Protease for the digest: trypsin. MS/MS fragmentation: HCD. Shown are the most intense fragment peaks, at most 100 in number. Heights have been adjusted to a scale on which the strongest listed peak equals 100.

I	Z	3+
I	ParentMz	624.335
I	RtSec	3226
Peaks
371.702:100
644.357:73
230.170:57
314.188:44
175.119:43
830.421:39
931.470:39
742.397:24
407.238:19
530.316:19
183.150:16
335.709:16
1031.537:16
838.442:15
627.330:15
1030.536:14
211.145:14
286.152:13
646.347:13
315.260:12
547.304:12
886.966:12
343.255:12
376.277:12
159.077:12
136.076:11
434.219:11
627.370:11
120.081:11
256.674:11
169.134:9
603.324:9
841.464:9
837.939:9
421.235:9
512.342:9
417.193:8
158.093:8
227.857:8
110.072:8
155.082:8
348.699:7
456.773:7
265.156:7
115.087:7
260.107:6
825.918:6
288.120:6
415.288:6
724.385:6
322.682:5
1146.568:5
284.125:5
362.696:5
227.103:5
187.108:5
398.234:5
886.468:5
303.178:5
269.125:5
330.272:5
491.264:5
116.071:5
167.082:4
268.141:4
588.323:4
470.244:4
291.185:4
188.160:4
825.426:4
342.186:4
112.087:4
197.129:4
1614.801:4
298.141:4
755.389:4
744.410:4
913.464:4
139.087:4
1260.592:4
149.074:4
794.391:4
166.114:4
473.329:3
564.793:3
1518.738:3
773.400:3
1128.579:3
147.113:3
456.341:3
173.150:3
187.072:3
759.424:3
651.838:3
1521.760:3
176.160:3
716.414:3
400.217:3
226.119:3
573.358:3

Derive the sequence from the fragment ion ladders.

Precursor (3+) at m/z 624.335: neutral mass 1869.983 Da.

y ions in order from the C-terminus, measured from water plus a proton (19.018):
y1 175.119: +156.101 = R
y2 303.178: +128.059 = Q
y3 434.219: +131.041 = M
y4 547.304: +113.085 = L/I
y5 644.357: +97.053 = P
y6 773.400: +129.043 = E
y7 830.421: +57.021 = G
y8 931.470: +101.049 = T
y9 1030.536: +99.066 = V
y11 1260.592: +230.056 = tentatively D + D
Step from the final y ion to the whole peptide (MH+): 610.40 = an unread stretch

b ions: N-terminus first, starting mass one proton (1.007):
b2 197.129: +196.122 = perhaps P + V (order unknown)
b 841.464: +644.335 = an unread stretch

From b 197.129, y 1260.592 and the neutral mass: 414.28 = perhaps G + K(+229.16) (order unknown)

Result: [gap 196.122][gap 414.28][gap 230.056]VTGEPLMQR, incomplete where a mass is shown. Any L could be I.

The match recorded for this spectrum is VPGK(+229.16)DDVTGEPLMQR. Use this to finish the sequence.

- VP: calculated 196.121, observed 196.122
- GK(+229.16): calculated 414.279, observed 414.28
- DD: calculated 230.054, observed 230.056
Calculated mass 1869.982 Da; observed 1869.983 Da.

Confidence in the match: very high
Annotated peaks: {"175.12": "y1", "303.18": "y2", "434.22": "y3", "547.30": "y4", "644.36": "y5", "322.68": "y5++", "773.40": "y6", "830.42": "y7", "931.47": "y8", "1030.54": "y9", "1260.59": "y11", "837.94": "y13++", "886.47": "y14++", "197.13": "b2", "841.46": "b6", "421.24": "b6++", "158.09": "y1-NH3", "286.15": "y2-NH3", "417.19": "y3-NH3", "627.33": "y5-NH3", "755.39": "y6-H2O", "913.46": "y8-H2O", "169.13": "a2", "284.13": "int. GEP", "288.12": "int. TGE", "342.19": "int. PLM", "470.24": "int. PLMQ", "512.34": "int. PGK(+229.16)", "530.32": "int. GK(+229.16)D", "588.32": "int. K(+229.16)DD", "627.37": "int. PGK(+229.16)D", "742.40": "int. PGK(+229.16)DD", "112.09": "immonium R-NH3", "230.17": "cleaved tag", "838.44": "y13++ M+1", "1031.54": "y9 M+1"}